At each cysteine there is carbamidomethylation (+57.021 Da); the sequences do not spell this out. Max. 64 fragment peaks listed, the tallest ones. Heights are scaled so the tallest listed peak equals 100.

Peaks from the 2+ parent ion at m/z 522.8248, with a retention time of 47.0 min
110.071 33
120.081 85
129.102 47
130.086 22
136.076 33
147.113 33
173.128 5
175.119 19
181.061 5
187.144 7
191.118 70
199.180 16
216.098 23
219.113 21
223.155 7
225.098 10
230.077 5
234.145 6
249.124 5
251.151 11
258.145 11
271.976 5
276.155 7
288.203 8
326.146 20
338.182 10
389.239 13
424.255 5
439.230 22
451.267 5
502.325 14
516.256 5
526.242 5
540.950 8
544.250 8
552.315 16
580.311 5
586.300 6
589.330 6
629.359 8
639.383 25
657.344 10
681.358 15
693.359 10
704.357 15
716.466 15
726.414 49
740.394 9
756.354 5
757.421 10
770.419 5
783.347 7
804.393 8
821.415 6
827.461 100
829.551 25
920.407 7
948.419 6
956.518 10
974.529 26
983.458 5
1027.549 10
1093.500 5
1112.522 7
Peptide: SQLNLTLKK (75%)
Observed mass: 1043.635 Da
Marked peaks:
- 129.102: y1-18
- 147.113: y1
- 829.551: y7
- 216.098: b2
- 130.086: y1-17
- 716.466: y6

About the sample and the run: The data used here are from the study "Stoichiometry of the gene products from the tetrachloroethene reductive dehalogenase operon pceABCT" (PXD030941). Digestion was done with trypsin. The instrument in this experiment was Orbitrap Exploris 480.